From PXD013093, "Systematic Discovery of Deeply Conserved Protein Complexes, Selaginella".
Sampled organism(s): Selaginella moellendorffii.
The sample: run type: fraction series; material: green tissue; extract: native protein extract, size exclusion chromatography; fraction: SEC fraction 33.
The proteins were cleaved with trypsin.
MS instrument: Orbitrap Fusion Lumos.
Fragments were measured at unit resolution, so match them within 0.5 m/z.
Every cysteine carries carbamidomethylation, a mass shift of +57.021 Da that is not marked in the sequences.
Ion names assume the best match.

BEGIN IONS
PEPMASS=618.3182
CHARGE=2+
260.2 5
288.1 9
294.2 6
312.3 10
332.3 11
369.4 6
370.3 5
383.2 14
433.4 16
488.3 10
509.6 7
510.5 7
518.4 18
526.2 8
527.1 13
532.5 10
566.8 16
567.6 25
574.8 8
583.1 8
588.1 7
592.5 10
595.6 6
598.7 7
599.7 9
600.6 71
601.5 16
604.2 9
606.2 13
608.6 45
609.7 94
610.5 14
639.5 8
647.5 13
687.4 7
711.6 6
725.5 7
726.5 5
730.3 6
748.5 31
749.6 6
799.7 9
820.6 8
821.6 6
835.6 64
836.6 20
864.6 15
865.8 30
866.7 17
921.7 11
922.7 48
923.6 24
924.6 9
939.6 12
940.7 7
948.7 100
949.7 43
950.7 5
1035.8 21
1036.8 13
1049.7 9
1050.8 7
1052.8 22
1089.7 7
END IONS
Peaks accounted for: {"332.3": "y3 +GQK", "532.5": "y5 +SL", "647.5": "y6 +D", "748.5": "y7 +T", "835.6": "y8 +S", "948.7": "y9 +L", "1049.7": "y10 +T", "288.1": "b2 +WT", "488.3": "b4 +LS", "1089.7": "b10", "383.2": "b3-H2O", "260.2": "a2", "609.7": "precursor-H2O 2+", "749.6": "y7 isotope", "836.6": "y8 isotope", "949.7": "y9 isotope", "1050.8": "y10 isotope"}
Proposed sequence: WTLSTDSLGQK
Certainty: 0.99
Elemental formula: C54H86N14O19
Mass error: +2.0 ppm
Explained intensity: 41%
Bonds covered: 8 of 10
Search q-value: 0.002
Organism: Selaginella moellendorffii
Measured neutral mass: 1234.622 Da